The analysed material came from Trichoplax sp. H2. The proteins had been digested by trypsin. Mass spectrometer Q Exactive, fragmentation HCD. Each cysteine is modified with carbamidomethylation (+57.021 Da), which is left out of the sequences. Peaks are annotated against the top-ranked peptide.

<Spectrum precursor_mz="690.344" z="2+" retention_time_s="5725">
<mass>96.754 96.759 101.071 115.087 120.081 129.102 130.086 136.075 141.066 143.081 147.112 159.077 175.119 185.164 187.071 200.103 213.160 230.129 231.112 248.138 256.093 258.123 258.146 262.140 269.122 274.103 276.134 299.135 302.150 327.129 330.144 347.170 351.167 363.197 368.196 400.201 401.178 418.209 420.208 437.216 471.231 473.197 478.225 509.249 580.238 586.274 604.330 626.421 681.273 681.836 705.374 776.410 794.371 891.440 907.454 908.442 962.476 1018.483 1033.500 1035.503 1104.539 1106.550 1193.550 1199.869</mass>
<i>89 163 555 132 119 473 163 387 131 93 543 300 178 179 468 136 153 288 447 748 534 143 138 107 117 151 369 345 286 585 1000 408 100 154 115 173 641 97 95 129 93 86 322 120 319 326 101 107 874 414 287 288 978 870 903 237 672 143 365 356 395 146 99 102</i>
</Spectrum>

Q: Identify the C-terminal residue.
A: It is lysine (K).

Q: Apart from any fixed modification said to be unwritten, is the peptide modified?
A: Yes, deamidation on N6.

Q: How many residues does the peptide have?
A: Number of residues: 14.

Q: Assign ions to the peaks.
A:
101.07: a1
115.09: internal-AA-CO
120.08: imm(F)
129.10: y1-H2O
130.09: y1-NH3
141.07: internal-GT-H2O
143.08: internal-AA
147.11: y1
159.08: internal-GT
187.07: internal-AN(deam)
248.14: a2
258.12: b2-H2O
258.15: y2-H2O
276.13: b2
330.14: b3-NH3
347.17: b3
400.20: b4-H2O
401.18: b4-NH3
418.21: b4
437.22: y9-H2O^2
471.23: b5-H2O
604.33: y6
681.84: precursor-NH3^2
705.37: y7
776.41: y8
891.44: y9
962.48: y10
1033.50: y11
1104.54: b12

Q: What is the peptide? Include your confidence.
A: QFAAAN(deam)ATAGTVEK [secure]

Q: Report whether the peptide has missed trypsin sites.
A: There are none.

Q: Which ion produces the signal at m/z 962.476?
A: m/z 962.476 is identified as y10, representing the last 10 residues (ANATAGTVEK), charge 1+.